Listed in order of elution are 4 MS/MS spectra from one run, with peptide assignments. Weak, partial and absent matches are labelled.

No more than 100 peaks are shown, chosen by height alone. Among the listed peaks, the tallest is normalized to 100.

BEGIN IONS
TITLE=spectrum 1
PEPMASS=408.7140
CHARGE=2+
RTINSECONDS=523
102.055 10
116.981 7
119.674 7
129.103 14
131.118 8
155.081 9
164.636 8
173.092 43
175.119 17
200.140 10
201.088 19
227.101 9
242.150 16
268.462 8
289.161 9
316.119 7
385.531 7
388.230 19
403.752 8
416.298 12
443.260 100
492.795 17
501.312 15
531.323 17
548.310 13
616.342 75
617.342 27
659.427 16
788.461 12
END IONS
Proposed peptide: AEDVNIR - 65%
Ion assignments:
102.055: E immonium
173.092: a2+
175.119: y1+
201.088: b2+
316.119: b3+
501.312: y4+
616.342: y5+
617.342: y5+ 13C

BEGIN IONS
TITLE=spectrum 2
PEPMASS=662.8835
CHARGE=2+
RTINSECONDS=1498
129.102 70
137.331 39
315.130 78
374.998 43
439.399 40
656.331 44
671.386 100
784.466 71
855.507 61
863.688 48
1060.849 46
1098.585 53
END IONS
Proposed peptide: LLNEAIVSVGGPR - 90%
Ion assignments:
315.130: internal-NEA
671.386: y7+
784.466: y8+
855.507: y9+
1098.585: y11+

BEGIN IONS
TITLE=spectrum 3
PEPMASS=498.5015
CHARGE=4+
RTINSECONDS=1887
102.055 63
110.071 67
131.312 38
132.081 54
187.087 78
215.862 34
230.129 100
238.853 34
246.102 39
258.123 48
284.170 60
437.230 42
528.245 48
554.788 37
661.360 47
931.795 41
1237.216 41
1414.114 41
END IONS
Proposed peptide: AWELVHTVELGDIEDHK - 60%
Ion assignments:
102.055: E immonium
110.071: H immonium
230.129: a2+
258.123: b2+
284.170: y2+
528.245: y4+

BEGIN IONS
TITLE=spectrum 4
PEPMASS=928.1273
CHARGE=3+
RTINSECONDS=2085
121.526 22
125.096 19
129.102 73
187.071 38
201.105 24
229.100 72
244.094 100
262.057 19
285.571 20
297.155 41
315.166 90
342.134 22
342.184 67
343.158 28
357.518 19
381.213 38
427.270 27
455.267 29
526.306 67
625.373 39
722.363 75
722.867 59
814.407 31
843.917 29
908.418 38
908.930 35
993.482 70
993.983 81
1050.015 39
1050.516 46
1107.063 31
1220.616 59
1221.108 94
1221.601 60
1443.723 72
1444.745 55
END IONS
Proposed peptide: GEGVPMLIAVEQDPSGNTHDIGLAYAK - 90%
Ion assignments:
129.102: y1-H2O+
187.071: b2+
201.105: internal-PM-CO
229.100: internal-PM
244.094: b3+
315.166: a4+
342.184: internal-PML
343.158: b4+
381.213: y3+
455.267: internal-PMLI
526.306: internal-PMLIA
625.373: internal-PMLIAV
722.363: y14++
722.867: y14++ 13C
843.917: y16++
908.418: y17++
993.482: y19++
993.983: y19++ 13C
1050.015: y20++
1050.516: y20++ 13C
1220.616: y23++
1221.108: y23++ 13C
1221.601: y23++ 13C2
1443.723: y14+

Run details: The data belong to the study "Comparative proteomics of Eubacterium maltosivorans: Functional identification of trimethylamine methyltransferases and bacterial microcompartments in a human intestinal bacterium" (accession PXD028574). The material is from Eubacterium maltosivorans. Experimental condition: material: cells; medium: basal medium with 2.5 g/L peptone and 2.5 g/L yeast extract; treatment: betaine; dose: 20 mM; time: late exponential phase. Protein cleavage by trypsin. Instrument: Orbitrap Exploris 480; fragmentation: HCD.